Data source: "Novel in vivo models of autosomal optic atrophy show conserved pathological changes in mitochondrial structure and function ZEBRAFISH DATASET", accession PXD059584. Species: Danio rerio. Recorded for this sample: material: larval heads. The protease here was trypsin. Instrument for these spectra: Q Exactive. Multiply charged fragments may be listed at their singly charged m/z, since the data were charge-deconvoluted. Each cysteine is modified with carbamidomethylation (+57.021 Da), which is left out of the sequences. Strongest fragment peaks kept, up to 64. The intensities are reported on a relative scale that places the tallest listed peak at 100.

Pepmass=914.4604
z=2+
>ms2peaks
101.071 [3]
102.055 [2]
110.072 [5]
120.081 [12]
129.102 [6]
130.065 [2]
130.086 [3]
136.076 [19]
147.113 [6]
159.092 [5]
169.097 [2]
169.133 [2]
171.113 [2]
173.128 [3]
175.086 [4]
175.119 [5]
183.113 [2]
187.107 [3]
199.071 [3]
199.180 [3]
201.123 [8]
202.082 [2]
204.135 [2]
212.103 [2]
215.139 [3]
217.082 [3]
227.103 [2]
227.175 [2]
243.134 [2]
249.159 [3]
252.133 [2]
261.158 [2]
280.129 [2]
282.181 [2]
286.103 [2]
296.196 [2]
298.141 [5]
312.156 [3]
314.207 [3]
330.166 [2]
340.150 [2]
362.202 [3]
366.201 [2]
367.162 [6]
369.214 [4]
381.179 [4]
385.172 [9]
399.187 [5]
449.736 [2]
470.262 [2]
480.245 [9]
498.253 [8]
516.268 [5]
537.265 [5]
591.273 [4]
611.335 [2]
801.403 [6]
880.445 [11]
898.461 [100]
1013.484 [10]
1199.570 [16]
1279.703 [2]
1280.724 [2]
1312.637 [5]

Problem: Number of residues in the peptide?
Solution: Its length is 17 residues.

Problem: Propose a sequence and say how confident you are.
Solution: ESVSLIWDPPINDGGTK - 99%

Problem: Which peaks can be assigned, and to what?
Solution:
147.113 y1
362.202 y4
591.273 y6
801.403 y8
898.461 y9
449.736 y9^2+
1013.484 y10
1199.570 y11
1312.637 y12
217.082 b2
516.268 b5
129.102 y1-18
130.086 y1-17
880.445 y9-18
199.071 b2-18
298.141 b3-18
385.172 b4-18
498.253 b5-18
611.335 b6-18
102.055 a1
169.097 internal SV-18
173.128 internal SL-28
183.113 internal SL-18
187.107 internal SV
199.180 internal LI-28
201.123 internal SL
227.175 internal LI
296.196 internal SLI-18
314.207 internal SLI
537.265 internal PPIND
159.092 Imm-W

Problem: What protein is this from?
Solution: Titin isoform X1 (ttn.1, A0AC58GHJ4), residues 16291 to 16307.

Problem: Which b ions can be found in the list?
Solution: b2 and b5.

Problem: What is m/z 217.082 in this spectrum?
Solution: m/z 217.082: b2, the first 2 residues (ES), charge 1+.

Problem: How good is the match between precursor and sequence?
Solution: Computed m/z 914.4598, giving +0.7 ppm error.